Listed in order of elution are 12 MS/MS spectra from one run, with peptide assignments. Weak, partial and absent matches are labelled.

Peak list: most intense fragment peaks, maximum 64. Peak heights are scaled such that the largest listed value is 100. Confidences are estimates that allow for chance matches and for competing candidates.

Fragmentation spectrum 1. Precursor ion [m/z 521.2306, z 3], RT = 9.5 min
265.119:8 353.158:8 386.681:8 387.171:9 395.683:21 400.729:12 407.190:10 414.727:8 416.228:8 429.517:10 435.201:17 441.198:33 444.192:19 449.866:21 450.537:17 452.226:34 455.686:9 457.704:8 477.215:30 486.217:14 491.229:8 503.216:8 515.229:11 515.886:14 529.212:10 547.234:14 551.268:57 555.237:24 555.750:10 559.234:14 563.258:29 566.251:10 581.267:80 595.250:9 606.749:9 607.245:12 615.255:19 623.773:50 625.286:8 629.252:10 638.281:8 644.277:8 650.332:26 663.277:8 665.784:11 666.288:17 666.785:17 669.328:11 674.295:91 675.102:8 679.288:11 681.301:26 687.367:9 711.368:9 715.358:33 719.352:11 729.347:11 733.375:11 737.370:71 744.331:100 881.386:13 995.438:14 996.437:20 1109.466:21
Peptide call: DVTHNNHYENYR 99%
Ion assignments:
  353.158 int. THN
  435.201 b4-18
  441.198 y6^2+
  449.866 y10^3+
  452.226 y3
  515.229 prec-18^3+
  529.212 int. NNHY
  555.237 y8^2+
  563.258 y4-18
  581.267 y4
  615.255 y9-17^2+
  623.773 y9^2+
  663.277 b6-18
  665.784 y10-17^2+
  666.288 y10-17^2+ M+1
  666.785 y10-17^2+ M+2
  674.295 y10^2+
  681.301 b6
  744.331 y5
  881.386 y6
  995.438 y7
  1109.466 y8

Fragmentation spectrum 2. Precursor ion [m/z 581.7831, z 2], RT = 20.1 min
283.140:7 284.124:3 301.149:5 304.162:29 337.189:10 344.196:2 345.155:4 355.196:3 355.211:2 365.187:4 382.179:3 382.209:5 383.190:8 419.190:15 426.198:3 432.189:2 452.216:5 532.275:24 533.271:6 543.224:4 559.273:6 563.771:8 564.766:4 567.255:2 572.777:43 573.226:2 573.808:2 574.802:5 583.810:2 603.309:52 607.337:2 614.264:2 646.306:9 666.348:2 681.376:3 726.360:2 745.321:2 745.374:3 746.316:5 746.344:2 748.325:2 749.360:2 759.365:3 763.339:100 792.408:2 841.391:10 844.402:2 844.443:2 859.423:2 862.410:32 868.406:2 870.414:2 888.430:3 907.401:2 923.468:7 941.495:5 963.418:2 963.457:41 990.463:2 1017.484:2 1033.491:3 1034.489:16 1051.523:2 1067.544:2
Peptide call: QATVC[Carbamidomethyl]AIDER 99%
Ion assignments:
  283.140 b3-18
  284.124 b3-17
  301.149 b3
  304.162 y2
  382.179 y6^2+
  382.209 b4-18
  383.190 b4-17
  419.190 y3
  432.189 int. ATVC[Carbamidomethyl]
  532.275 y4
  543.224 b5-17
  572.777 prec-18^2+
  603.309 y5
  614.264 b6-17
  726.360 b7-18
  745.321 y6-18
  746.316 y6-17
  763.339 y6
  841.391 b8-18
  844.402 y7-18
  862.410 y7
  963.457 y8
  1017.484 y9-17
  1034.489 y9

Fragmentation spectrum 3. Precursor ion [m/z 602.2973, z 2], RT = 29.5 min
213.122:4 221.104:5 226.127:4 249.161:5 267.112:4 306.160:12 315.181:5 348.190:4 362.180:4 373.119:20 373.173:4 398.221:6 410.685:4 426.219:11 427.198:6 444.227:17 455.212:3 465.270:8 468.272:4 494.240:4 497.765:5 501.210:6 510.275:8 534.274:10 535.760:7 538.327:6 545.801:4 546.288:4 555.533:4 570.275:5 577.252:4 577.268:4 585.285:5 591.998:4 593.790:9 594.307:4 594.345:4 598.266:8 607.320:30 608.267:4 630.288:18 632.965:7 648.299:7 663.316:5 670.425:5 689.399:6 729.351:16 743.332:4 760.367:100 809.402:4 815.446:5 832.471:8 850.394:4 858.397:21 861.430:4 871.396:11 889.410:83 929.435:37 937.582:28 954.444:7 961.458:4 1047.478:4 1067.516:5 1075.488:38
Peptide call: KWEPEVEMR 99%
Ion assignments:
  306.160 y2
  315.181 b2
  426.219 b3-18
  427.198 b3-17
  444.227 b3
  455.212 int. EPEV
  534.274 y4
  593.790 prec-17^2+
  663.316 y5
  743.332 y6-17
  760.367 y6
  871.396 y7-18
  889.410 y7
  1075.488 y8

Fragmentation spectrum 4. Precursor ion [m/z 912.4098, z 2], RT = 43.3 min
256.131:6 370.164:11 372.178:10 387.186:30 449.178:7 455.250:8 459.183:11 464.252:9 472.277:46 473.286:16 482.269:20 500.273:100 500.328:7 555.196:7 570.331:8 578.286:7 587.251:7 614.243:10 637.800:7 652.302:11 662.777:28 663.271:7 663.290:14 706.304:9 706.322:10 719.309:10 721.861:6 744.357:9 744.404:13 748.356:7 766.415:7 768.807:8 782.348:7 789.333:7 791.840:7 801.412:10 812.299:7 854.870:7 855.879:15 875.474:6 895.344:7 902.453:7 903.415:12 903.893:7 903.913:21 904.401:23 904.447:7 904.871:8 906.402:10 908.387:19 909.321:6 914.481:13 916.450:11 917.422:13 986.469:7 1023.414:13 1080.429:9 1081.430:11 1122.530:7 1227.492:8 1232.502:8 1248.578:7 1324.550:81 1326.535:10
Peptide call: KEEIPFGDSDEC[Carbamidomethyl]EIR 99%
Ion assignments:
  370.164 b3-17
  372.178 int. EEI
  387.186 b3
  472.277 a4
  482.269 b4-18
  500.273 b4
  614.243 y10^2+
  662.777 y11^2+
  706.322 y5
  719.309 y12^2+
  744.404 b6
  768.807 b13^2+
  801.412 b7
  903.415 prec-18^2+
  903.893 prec-17^2+
  903.913 prec-18^2+ M+1
  908.387 y7
  916.450 b8
  1023.414 y8
  1080.429 y9
  1081.430 y9 M+1
  1227.492 y10
  1324.550 y11

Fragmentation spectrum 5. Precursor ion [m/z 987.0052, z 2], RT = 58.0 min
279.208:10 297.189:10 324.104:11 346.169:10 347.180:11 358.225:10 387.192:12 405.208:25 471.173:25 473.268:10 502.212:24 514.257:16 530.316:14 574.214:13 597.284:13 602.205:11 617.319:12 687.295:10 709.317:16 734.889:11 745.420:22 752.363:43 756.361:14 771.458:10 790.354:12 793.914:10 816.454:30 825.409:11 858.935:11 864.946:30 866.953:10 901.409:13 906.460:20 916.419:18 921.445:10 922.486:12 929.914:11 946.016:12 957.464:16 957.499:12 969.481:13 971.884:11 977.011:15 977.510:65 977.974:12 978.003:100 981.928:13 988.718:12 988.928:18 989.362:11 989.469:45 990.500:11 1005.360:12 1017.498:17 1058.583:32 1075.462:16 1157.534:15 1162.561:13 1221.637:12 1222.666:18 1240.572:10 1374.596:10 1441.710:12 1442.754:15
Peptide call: EKEDLHYELANIITER 99%
Ion assignments:
  387.192 b3
  405.208 y3
  502.212 b4
  597.284 b5-18
  745.420 y6
  752.363 b6
  793.914 y13^2+
  816.454 y7
  922.486 y15^2+
  978.003 prec-18^2+
  1058.583 y9
  1157.534 b9
  1221.637 y10

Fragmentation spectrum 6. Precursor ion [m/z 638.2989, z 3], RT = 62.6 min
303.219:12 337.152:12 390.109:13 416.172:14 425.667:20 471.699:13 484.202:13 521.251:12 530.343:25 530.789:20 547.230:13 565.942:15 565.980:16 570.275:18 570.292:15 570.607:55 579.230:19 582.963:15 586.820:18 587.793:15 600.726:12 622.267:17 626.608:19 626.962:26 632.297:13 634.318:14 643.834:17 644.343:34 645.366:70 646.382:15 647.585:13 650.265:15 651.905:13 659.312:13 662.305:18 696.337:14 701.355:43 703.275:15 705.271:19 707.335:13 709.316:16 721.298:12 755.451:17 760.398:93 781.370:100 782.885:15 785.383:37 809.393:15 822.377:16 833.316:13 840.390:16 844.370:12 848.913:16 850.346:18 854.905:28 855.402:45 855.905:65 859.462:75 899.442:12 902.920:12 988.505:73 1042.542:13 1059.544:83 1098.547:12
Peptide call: GFFC[Carbamidomethyl]DNLAEVDDNLRK 99%
Ion assignments:
  303.219 y2
  390.109 int. C[Carbamidomethyl]DN
  521.251 y13^3+
  530.343 y4
  570.275 y14^3+
  586.820 y10^2+
  632.297 prec-18^3+
  643.834 y11^2+
  645.366 y5
  701.355 y12^2+
  760.398 y6
  781.370 y13^2+
  854.905 y14^2+
  855.402 y14^2+ M+1
  855.905 y14^2+ M+2
  859.462 y7
  988.505 y8
  1059.544 y9

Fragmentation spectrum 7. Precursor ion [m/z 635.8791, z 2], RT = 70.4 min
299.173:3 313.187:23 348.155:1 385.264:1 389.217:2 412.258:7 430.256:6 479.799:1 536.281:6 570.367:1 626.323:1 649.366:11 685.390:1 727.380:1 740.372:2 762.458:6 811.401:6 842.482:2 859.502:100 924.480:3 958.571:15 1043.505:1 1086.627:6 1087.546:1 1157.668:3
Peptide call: IAQVPIIFVDR 99%
Ion assignments:
  299.173 int. AQV
  313.187 b3
  389.217 y3
  412.258 b4
  430.256 y7^2+
  536.281 y4
  570.367 int. PIIFV
  649.366 y5
  685.390 int. PIIFVD
  762.458 y6
  842.482 y7-17
  859.502 y7
  958.571 y8
  1086.627 y9
  1157.668 y10

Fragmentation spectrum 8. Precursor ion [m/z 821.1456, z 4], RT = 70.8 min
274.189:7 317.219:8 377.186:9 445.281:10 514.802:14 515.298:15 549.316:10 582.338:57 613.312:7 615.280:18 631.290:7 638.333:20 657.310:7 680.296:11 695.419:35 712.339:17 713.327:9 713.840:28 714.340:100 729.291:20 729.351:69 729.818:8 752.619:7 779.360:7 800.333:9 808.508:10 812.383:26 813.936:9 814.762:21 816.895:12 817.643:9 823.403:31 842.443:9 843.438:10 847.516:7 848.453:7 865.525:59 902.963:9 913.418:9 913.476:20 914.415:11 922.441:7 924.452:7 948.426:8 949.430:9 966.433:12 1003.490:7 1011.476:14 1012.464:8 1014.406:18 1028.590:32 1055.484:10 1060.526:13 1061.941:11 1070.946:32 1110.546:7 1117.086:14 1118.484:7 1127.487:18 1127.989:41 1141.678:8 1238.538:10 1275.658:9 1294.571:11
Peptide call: FQTHTYTSPTFC[Carbamidomethyl]DHC[Carbamidomethyl]GSLLYGLIHQGLK 90%
Ion assignments:
  317.219 y3
  377.186 b3
  445.281 y4
  514.802 y9^2+
  582.338 y5
  615.280 b5
  695.419 y6
  808.508 y7
  816.895 prec-17^4+
  848.453 y15^2+
  865.525 y8
  948.426 b8-18
  949.430 b8-18 M+1
  966.433 b8
  1014.406 b17^2+
  1028.590 y9
  1061.941 b18-18^2+
  1070.946 b18^2+
  1118.484 b19-18^2+
  1127.487 b19^2+
  1127.989 b19^2+ M+1
  1141.678 y10
  1294.571 b11-17

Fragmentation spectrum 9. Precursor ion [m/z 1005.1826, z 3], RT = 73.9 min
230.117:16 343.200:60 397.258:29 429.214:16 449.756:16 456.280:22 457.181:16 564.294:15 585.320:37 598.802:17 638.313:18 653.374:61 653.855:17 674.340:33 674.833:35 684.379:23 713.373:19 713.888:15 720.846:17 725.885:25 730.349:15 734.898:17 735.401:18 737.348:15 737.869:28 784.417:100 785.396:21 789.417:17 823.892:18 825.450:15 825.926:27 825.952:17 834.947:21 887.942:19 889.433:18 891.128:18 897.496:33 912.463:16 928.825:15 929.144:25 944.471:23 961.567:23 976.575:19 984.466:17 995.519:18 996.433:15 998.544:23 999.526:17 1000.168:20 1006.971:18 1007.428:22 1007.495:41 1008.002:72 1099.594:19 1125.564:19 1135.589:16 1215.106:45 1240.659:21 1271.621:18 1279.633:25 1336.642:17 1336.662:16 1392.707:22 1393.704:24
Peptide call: TQLIEYQHILQTAQC[Carbamidomethyl]STTIMQQHLK 99%
Ion assignments:
  230.117 b2
  343.200 b3
  397.258 y3
  456.280 b4
  585.320 b5
  653.374 y5
  684.379 b11^2+
  725.885 b12-18^2+
  734.898 b12^2+
  735.401 b12^2+ M+1
  737.869 y12^2+
  784.417 y6
  823.892 y14^2+
  825.450 b14-18^2+
  825.926 b14-17^2+
  825.952 b14-18^2+ M+1
  887.942 y15^2+
  897.496 y7
  944.471 y16^2+
  998.544 y8
  1099.594 y9
  1215.106 y20^2+
  1279.633 y21^2+
  1392.707 y23^2+

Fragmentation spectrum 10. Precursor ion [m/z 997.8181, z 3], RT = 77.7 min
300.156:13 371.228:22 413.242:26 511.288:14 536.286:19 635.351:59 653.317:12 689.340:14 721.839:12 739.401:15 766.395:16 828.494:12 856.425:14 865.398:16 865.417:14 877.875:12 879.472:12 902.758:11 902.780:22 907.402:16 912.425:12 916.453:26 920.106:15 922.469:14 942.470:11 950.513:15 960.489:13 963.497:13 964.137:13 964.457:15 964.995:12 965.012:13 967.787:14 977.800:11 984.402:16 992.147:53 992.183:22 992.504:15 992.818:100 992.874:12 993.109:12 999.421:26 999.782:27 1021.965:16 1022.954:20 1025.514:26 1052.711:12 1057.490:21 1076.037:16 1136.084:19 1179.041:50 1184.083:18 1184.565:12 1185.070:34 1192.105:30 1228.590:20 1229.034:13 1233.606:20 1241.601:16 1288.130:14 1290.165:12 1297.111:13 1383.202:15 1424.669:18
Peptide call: LGDLHVMLADIC[Carbamidomethyl]NENGDHENALSNVLK 45%; LGDIHVMLADIC[Carbamidomethyl]NENGDHENALSNVLK 45%
These differ only by I and L, which have the same mass.
Ion assignments (top candidate):
  300.156 int. LAD
  413.242 int. LADI
  536.286 b5
  635.351 b6
  766.395 b7
  879.472 b8
  907.402 y16^2+
  950.513 b9
  992.147 prec-17^3+
  1179.041 y21^2+
  1228.590 y22^2+
  1288.130 y23-18^2+
  1297.111 y23^2+

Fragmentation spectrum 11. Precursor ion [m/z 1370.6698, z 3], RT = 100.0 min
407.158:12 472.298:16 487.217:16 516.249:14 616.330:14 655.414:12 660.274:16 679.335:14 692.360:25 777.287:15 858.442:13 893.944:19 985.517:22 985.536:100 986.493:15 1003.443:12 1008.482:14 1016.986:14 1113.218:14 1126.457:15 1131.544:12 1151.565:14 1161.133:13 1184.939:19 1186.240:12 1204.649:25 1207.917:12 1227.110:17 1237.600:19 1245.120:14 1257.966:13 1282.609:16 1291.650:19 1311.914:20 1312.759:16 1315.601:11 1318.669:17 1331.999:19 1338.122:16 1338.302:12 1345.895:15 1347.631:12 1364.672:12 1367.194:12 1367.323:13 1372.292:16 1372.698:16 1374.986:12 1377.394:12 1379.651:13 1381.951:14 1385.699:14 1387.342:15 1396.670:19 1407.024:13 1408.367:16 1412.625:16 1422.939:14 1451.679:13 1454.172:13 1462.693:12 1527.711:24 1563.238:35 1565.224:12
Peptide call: NYELC[Carbamidomethyl]VLELKPADAVSIIEC[Carbamidomethyl]DMEVDFAPPVGYVEPK 60%
Ion assignments:
  407.158 b3
  516.249 int. IIEC[Carbamidomethyl]
  692.360 y6
  858.442 b15^2+
  985.536 y9
  1003.443 b8-18
  1282.609 b22^2+
  1318.669 y12
  1338.122 b23-18^2+
  1364.672 prec-18^3+
  1396.670 b24^2+
  1454.172 b25^2+
  1527.711 b26^2+
  1563.238 b27^2+

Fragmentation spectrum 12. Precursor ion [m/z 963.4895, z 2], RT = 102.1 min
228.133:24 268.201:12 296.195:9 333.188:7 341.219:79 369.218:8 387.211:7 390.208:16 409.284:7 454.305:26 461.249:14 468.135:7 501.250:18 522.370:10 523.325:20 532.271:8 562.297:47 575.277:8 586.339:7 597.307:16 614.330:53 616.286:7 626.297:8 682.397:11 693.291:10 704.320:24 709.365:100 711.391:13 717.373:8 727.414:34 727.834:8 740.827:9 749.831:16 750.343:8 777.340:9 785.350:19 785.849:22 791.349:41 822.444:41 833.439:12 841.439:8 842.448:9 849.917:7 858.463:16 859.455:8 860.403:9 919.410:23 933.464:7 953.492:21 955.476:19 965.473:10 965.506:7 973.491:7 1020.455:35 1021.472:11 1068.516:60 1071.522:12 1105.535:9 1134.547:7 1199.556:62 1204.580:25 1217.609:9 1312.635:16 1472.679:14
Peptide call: INLLC[Carbamidomethyl]LMDM[Oxidation]IFTAAGAR 90%
Ion assignments:
  228.133 b2
  341.219 b3
  454.305 b4
  501.250 int. NLLC[Carbamidomethyl]
  586.339 a5
  597.307 b5-17
  614.330 b5
  727.414 b6
  727.834 y13-18^2+
  841.439 b7-17
  842.448 b7-17 M+1
  849.917 y15^2+
  858.463 b7
  953.492 y9
  955.476 b8-18
  973.491 b8
  1068.516 y10
  1199.556 y11
  1312.635 y12
  1472.679 y13
Further peaks fit a co-eluting peptide: DNNGTIDFTEFMLAIALTQSGDLDER [z=3] - y4 532.271, y6 704.320, y7 791.349, y8 919.410, y9 1020.455, y11 1204.580

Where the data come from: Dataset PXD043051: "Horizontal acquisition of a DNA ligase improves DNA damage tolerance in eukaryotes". The sample was prepared from Adineta vaga. Proteolysis was carried out with trypsin. The measurements were made on timsTOF Pro.